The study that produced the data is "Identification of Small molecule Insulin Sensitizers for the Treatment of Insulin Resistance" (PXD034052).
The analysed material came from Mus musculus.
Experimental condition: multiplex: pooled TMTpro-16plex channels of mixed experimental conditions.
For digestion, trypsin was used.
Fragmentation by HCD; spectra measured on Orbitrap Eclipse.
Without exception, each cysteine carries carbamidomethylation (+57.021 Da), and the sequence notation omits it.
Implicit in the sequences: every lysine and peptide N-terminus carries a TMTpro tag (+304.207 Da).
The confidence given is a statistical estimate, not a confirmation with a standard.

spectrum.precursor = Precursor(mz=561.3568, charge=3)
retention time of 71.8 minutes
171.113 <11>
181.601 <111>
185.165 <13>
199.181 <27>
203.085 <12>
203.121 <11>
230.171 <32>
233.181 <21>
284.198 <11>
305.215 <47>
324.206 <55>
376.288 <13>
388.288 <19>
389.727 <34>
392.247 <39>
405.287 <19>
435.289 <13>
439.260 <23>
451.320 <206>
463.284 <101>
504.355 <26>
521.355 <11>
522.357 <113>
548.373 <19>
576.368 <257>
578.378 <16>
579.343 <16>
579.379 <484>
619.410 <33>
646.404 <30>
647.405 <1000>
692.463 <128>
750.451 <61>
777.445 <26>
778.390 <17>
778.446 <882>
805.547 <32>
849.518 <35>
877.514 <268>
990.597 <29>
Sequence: SALAMVLLGAK
Probability: 0.70
Next best: SALAMVILGAK (confidence 0.30)
Precursor neutral mass: 1681.049 Da
Peak annotations for the first candidate:
int(LG) 171.113
int(AM) 203.085
int(LLG) 284.198
cleaved tag 305.215
b1 392.247
a2 435.289
y1 451.320
b2 463.284
y2 522.357
a3 548.373
b3 576.368
y3 579.379
a4 619.410
b4 647.405
y4 692.463
a5 750.451
b5 778.446
y5 805.547
a6 849.518
b6 877.514
b7 990.597